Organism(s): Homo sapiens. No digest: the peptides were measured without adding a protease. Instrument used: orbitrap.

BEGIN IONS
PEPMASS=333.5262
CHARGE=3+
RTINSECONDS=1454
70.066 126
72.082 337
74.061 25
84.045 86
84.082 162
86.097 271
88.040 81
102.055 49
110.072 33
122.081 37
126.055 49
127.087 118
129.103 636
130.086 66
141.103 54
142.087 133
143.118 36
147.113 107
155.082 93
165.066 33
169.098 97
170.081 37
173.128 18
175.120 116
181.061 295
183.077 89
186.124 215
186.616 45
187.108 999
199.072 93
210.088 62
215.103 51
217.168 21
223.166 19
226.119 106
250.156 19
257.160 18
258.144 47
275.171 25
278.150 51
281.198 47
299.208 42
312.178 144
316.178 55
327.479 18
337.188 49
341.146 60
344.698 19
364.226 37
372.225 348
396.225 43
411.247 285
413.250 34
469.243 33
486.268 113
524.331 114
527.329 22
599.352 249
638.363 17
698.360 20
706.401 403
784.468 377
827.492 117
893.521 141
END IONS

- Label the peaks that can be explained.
  * 147.113 = y_1
* 74.061 = y_1(2+)
* 275.171 = y_2
* 372.225 = y_3
* 186.616 = y_3(2+)
* 486.268 = y_4
* 599.352 = y_5
* 364.226 = y_6(2+)
* 784.468 = y_7
* 215.103 = b_2
* 129.103 = y_1-H2O
* 130.086 = y_1-NH3
* 257.160 = y_2-H2O
* 258.144 = y_2-NH3
* 469.243 = y_4-NH3
* 88.040 = a_1
* 187.108 = a_2
* 186.124 = GK internal
* 226.119 = PQ internal
* 299.208 = GKI internal
* 413.250 = GKIN internal
* 70.066 = Imm-P
* 72.082 = Imm-V
* 84.045 = Imm-Q-NH3
* 84.082 = Imm-K-NH3
* 86.097 = Imm-L/I

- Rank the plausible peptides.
  DVGKINPQK
ID confidence: near certain

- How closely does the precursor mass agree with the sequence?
  The m/z should be 333.5258 in theory, so the error is +1.1 ppm.

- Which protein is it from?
  AP-3 complex subunit mu-2 (AP3M2, P53677), residues 342 to 350.

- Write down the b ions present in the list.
  b2.

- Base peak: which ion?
  The ion observed at m/z 187.108 is a_2. It represents the first 2 residues (DV), charge 1+, minus CO.